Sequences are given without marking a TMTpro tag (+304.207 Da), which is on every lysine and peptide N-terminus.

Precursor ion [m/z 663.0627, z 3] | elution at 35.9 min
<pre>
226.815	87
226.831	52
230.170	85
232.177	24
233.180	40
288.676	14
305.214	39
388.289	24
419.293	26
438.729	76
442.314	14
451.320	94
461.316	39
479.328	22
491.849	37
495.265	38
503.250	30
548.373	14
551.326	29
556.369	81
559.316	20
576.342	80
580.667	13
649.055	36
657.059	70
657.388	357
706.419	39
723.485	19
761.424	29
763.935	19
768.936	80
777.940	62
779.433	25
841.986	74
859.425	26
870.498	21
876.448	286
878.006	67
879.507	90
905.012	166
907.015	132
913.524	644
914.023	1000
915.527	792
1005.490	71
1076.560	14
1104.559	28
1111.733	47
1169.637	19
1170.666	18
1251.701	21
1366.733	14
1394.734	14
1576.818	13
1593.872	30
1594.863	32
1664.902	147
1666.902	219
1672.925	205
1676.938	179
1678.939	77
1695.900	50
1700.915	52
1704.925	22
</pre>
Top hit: RDANDEVKK (99%)
Formula: C67[13C]21H150N18[15N]6O26 | Share of listed intensity explained: 25% | Bonds covered: 7 of 8 | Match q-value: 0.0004 | Protein match: Ribosome-recycling factor (frr, P61302) | Position in protein: 134-142 | Organism: Bdellovibrio bacteriovorus | Measured neutral mass: 1986.166 Da | Residues whose order the peaks leave open: A3-N4
Peaks accounted for:
<pre>
226.815	87 = n/a
226.831	52 = n/a
230.170	85 = n/a
232.177	24 = n/a
233.180	40 = n/a
288.676	14 = b2++
305.214	39 = intact tag
388.289	24 = n/a
419.293	26 = n/a
438.729	76 = b5++
442.314	14 = y2++
451.320	94 = y1
461.316	39 = b1
479.328	22 = n/a
491.849	37 = y3++
495.265	38 = n/a
503.250	30 = b6++
548.373	14 = n/a
551.326	29 = n/a
556.369	81 = y4++
559.316	20 = b2-NH3
576.342	80 = b2
580.667	13 = n/a
649.055	36 = n/a
657.059	70 = parent-H2O+++
657.388	357 = parent-NH3+++
706.419	39 = y7++
723.485	19 = n/a
761.424	29 = b4
763.935	19 = y8++
768.936	80 = b8++
777.940	62 = n/a
779.433	25 = n/a
841.986	74 = n/a
859.425	26 = b5-NH3
870.498	21 = n/a
876.448	286 = b5
878.006	67 = n/a
879.507	90 = n/a
905.012	166 = n/a
907.015	132 = n/a
913.524	644 = n/a
914.023	1000 = n/a
915.527	792 = n/a
1005.490	71 = b6
1076.560	14 = a7
1104.559	28 = b7
1111.733	47 = y4
1169.637	19 = n/a
1170.666	18 = n/a
1251.701	21 = n/a
1366.733	14 = n/a
1394.734	14 = n/a
1576.818	13 = n/a
1593.872	30 = n/a
1594.863	32 = n/a
1664.902	147 = n/a
1666.902	219 = n/a
1672.925	205 = n/a
1676.938	179 = n/a
1678.939	77 = n/a
1695.900	50 = n/a
1700.915	52 = n/a
1704.925	22 = n/a
</pre>

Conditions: organism=Bdellovibrio bacteriovorus HD100. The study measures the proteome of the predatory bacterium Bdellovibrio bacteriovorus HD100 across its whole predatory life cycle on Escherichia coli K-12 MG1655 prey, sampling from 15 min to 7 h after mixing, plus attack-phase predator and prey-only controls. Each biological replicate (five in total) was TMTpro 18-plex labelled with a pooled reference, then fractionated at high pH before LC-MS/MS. The proteins underwent trypsin digestion. Data acquired on Orbitrap Fusion Lumos.